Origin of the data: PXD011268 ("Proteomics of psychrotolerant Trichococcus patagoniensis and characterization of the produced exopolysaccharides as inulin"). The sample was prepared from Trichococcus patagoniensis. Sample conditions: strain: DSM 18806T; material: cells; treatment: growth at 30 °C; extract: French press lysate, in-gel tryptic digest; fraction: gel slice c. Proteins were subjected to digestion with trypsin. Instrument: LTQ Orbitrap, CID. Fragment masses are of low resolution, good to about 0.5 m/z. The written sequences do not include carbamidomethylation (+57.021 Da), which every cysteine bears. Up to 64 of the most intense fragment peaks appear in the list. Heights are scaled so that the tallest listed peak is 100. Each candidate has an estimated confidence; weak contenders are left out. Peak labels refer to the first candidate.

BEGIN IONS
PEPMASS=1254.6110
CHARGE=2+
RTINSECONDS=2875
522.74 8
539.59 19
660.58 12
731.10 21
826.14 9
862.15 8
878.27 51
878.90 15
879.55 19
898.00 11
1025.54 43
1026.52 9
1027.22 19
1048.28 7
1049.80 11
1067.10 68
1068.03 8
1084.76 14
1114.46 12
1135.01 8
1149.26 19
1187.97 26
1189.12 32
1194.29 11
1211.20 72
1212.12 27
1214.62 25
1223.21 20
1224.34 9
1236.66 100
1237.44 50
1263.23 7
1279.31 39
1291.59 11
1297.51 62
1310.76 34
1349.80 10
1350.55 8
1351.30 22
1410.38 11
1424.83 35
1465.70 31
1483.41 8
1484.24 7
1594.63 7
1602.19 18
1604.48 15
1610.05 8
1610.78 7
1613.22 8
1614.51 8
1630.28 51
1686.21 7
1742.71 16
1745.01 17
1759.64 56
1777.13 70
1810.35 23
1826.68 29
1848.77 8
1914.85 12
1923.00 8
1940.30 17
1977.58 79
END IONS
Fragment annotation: y7 731.10; y8 878.27; y9 1025.54; y9 13C 1026.52; y19^2+ 1027.22; y11 1211.20; y11 13C 1212.12; b12 1297.51; y12 1310.76; y13 1424.83; b14-18 1465.70; b14 1483.41; b14 13C 1484.24; y15 1610.78; b16-18 1759.64; y17 1826.68; b17 1848.77; b18 1977.58
Suggested sequence: NVQLLNTDGENVADFFAEGEVAR
Chance of being right: 99%
Other candidates: none
Modifications: none | Elemental formula: C108H166N30O39 | Theoretical neutral mass: 2507.1928 Da | Precursor error: +5.8 ppm | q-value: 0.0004 | Source protein: tRNA (guanine-N(7)-)-methyltransferase (trmB, A0A2T5IQW2) | Residues: 89-111 | Species: Trichococcus patagoniensis | Precursor neutral mass: 2507.207 Da | Stretches of unproven order: N1-L4, L5-N6, T7-D8, G9-E10, A13-D14, G19-R23